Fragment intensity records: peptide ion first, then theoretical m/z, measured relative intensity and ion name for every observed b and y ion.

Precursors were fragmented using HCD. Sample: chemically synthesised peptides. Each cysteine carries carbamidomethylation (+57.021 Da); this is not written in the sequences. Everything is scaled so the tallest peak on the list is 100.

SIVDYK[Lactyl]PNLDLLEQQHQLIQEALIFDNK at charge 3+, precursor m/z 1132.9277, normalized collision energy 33
- 147.113 [11] y(1)
- 201.123 [100] b(2)
- 261.156 [70] y(2)
- 300.192 [17] b(3)
- 376.183 [24] y(3)
- 415.219 [40] b(4)
- 523.251 [67] y(4)
- 578.282 [17] b(5)
- 636.335 [43] y(5)
- 716.396 [3] y(12)++
- 749.419 [21] y(6)
- 778.398 [6] b(6)
- 784.925 [4] y(13)++
- 820.456 [22] y(7)
- 949.499 [12] y(8)
- 977.505 [2] y(16)++
- 1034.047 [4] y(17)++
- 1077.557 [23] y(9)
- 1090.589 [6] y(18)++
- 1148.103 [4] y(19)++
- 1160.613 [6] b(19)++
- 1190.642 [19] y(10)
- 1261.666 [3] y(21)++
- 1303.726 [11] y(11)
- 1310.193 [33] y(22)++
- 1410.250 [4] y(23)++
- 1431.784 [23] y(12)
- 1568.814 [12] b(26)++
- 1568.843 [12] y(13)
- 1954.003 [4] y(16)

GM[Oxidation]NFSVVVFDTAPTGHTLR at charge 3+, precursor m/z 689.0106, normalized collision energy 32
- 175.119 [25] y(1)
- 205.064 [50] b(2)
- 288.203 [2] y(2)
- 292.169 [1] y(5)++
- 319.107 [26] b(3)
- 342.693 [2] y(6)++
- 389.251 [7] y(3)
- 391.219 [39] y(7)++
- 426.738 [5] y(8)++
- 466.175 [11] b(4)
- 477.262 [5] y(9)++
- 526.310 [5] y(4)
- 534.775 [5] y(10)++
- 583.331 [8] y(5)
- 608.309 [14] y(11)++
- 652.276 [2] b(6)
- 657.844 [7] y(12)++
- 684.379 [13] y(6)
- 707.378 [4] y(13)++
- 751.344 [1] b(7)
- 756.912 [1] y(14)++
- 781.432 [100] y(7)
- 800.428 [10] y(15)++
- 850.413 [8] b(8)
- 852.469 [17] y(8)
- 930.984 [1] y(17)++
- 953.516 [18] y(9)
- 1068.543 [25] y(10)
- 1215.612 [32] y(11)
- 1314.680 [16] y(12)
- 1413.749 [8] y(13)
- 1512.817 [1] y(14)

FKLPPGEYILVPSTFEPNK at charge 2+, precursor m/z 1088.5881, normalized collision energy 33
- 147.113 [4] y(1)
- 261.156 [10] y(2)
- 276.171 [12] b(2)
- 358.208 [58] y(3)
- 389.255 [14] b(3)
- 486.307 [3] b(4)
- 487.251 [4] y(4)
- 634.320 [4] y(5)
- 735.367 [3] y(6)
- 845.938 [2] y(15)++
- 894.464 [100] y(16)++
- 919.452 [69] y(8)
- 932.488 [2] b(8)
- 1018.520 [16] y(9)
- 1045.572 [3] b(9)
- 1131.604 [13] y(10)
- 1158.656 [3] b(10)
- 1244.688 [8] y(11)
- 1257.724 [8] b(11)
- 1407.752 [7] y(12)
- 1593.816 [5] y(14)
- 1690.869 [12] y(15)
- 1787.921 [15] y(16)

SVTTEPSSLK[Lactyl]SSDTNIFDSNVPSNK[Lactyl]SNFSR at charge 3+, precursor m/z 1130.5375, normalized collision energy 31
- 175.119 [4] y(1)
- 187.108 [6] b(2)
- 262.151 [9] y(2)
- 288.155 [5] b(3)
- 389.203 [3] b(4)
- 405.709 [1] y(6)++
- 409.219 [5] y(3)
- 462.730 [1] y(7)++
- 518.246 [11] b(5)
- 523.262 [7] y(4)
- 554.773 [45] y(9)++
- 595.301 [1] b(11)++
- 604.307 [5] y(10)++
- 610.294 [11] y(5)
- 615.298 [1] b(6)
- 661.328 [1] y(11)++
- 702.330 [2] b(7)
- 746.854 [1] b(14)++
- 789.362 [1] b(8)
- 810.410 [7] y(6)
- 835.892 [1] y(14)++
- 860.418 [1] b(16)++
- 892.434 [1] y(15)++
- 902.447 [4] b(9)
- 924.453 [5] y(7)
- 933.952 [1] b(17)++
- 949.456 [1] y(16)++
- 991.465 [1] b(18)++
- 1011.485 [5] y(8)
- 1102.563 [6] b(10)
- 1108.538 [100] y(9)
- 1141.537 [1] b(21)++
- 1144.525 [1] y(20)++
- 1189.595 [1] b(11)
- 1207.607 [7] y(10)
- 1276.627 [1] b(12)
- 1321.650 [1] y(11)
- 1390.659 [1] b(25)++
- 1391.654 [1] b(13)
- 1408.682 [3] y(12)
- 1436.683 [2] y(25)++
- 1492.701 [1] b(14)
- 1523.708 [3] y(13)
- 1551.729 [1] y(27)++
- 1564.731 [1] b(28)++
- 1606.744 [1] b(15)
- 1670.777 [2] y(14)
- 1719.828 [1] b(16)
- 1866.897 [1] b(17)
- 1897.904 [1] y(16)